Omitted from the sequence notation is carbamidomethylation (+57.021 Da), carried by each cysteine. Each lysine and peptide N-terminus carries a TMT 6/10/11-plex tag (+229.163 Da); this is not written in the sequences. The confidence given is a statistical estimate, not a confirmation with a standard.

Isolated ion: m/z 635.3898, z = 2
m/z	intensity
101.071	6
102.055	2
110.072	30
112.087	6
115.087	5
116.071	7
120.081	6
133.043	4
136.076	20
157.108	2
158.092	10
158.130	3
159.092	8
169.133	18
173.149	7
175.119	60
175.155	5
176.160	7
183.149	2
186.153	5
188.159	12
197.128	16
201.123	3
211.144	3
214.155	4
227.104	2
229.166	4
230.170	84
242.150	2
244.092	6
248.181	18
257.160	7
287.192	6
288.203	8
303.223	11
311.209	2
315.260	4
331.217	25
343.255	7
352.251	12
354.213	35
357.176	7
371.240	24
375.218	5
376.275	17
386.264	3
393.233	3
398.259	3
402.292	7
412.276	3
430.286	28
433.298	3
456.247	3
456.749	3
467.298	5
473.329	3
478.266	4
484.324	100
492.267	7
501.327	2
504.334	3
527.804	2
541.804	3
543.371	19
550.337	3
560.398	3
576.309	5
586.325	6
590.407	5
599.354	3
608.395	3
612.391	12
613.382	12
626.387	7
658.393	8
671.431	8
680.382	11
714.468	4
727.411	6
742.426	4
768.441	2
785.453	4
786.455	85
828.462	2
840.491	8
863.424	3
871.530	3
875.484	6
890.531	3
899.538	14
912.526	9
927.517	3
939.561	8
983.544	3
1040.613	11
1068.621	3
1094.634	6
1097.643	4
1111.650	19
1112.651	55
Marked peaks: 484.324 [y4], 786.455 [b5], 230.170 [intact tag], 175.119 [y1], 354.213 [y3-NH3], 430.286 [b2], 331.217 [b1], 371.240 [y3], 543.371 [b3], 169.133 [internal PV-CO], 197.128 [internal PV], 899.538 [b6], 303.223 [a1], 158.092 [y1-NH3], 939.561 [y8], 840.491 [y7], 671.431 [b4], 626.387 [parent-H2O²⁺], 357.176 [internal LQD], 257.160 [y2-NH3], 402.292 [a2], 244.092 [internal QD], 101.071 [imm. Q], 112.087 [imm. R-NH3], 727.411 [y6], 467.298 [y4-NH3], 214.155 [internal LQ-CO], 412.276 [b2-H2O], 599.354 [y5], 456.247 [internal VLQD], 211.144 [internal IP], 183.149 [internal IP-CO], 157.108 [y1-H2O], 768.441 [b5-H2O], 242.150 [internal LQ]
Candidate peptides:
#1 TVLQDIPVR (99%)
Mods: only the fixed ones; Bond coverage: 7 of 8; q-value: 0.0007; Species: Bos taurus; Observed mass: 1268.765 Da; Cleavage: one end was not made by the enzyme

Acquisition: The biological source of the sample is Bos taurus. Conditions of this sample: material: serum. Proteins were proteolysed with trypsin. MS instrument: Q Exactive.